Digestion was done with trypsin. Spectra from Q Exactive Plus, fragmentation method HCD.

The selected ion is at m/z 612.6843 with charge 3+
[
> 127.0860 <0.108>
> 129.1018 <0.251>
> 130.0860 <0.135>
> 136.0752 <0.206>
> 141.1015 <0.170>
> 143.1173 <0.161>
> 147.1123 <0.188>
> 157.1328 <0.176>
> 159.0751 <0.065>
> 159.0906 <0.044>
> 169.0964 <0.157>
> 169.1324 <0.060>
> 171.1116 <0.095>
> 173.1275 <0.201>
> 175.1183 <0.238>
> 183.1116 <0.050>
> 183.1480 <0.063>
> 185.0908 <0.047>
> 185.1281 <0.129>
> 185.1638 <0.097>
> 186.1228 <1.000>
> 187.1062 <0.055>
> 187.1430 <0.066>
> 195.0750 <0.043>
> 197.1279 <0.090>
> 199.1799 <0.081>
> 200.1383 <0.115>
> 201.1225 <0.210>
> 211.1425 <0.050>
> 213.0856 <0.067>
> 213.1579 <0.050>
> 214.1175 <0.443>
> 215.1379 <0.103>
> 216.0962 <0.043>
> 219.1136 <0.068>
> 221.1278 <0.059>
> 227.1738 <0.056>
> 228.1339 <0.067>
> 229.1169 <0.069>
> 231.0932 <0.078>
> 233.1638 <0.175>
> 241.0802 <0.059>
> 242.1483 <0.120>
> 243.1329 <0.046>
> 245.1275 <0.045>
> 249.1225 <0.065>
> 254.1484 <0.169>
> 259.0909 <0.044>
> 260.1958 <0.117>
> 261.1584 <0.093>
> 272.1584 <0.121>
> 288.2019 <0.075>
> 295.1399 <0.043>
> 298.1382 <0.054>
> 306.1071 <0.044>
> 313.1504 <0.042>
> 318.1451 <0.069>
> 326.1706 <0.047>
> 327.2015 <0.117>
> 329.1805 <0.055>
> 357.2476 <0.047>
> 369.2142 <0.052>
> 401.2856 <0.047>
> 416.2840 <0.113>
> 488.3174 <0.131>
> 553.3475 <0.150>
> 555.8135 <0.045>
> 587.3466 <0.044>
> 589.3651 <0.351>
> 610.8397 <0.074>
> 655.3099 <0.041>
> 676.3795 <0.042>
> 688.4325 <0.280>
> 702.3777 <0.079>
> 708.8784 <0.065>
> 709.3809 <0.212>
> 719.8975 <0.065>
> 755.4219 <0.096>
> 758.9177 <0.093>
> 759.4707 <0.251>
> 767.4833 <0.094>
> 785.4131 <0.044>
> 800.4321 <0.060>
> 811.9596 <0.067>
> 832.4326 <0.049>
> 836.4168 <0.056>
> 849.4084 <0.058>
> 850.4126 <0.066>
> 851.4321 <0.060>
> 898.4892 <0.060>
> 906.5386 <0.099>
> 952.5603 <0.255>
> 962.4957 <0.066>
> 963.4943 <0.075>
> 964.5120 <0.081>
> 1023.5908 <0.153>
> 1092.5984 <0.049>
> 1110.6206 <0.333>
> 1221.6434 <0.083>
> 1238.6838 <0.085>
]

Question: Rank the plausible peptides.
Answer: NVIASLQSAGQTIHGVLK
P(correct): 99%
Alternative assignments: none

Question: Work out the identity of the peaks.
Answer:
y1-H2O+: 129.10
y1-NH3+: 130.09
y1+: 147.11
a2+: 186.12
b2+: 214.12
SAG internal: 216.10
IAS-H2O internal: 254.15
y2+: 260.20
IAS internal: 272.16
b3+: 327.20
SLQ internal: 329.18
y4+: 416.28
y5+: 553.35
y11++: 555.81
y12-H2O++: 610.84
y13++: 676.38
b7-NH3+: 709.38
y14++: 719.90
y15++: 755.42
y7+: 767.48
y16++: 811.96
y9+: 952.56
y10+: 1023.59
y11-H2O+: 1092.60
y11+: 1110.62
y12-NH3+: 1221.64
y12+: 1238.68

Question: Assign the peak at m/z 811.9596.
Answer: That peak, m/z 811.9596, is y16++: the last 16 residues (IASLQSAGQTIHGVLK), charge 2+.

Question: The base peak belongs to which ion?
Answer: m/z: 186.1228 | Ion: a2+ | Description: the first 2 residues (NV), charge 1+, minus CO

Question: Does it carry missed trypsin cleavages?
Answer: None were missed.

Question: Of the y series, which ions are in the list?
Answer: y1, y2, y4, y5, y7, y9, y10, y11, y12, y13, y14, y15 and y16.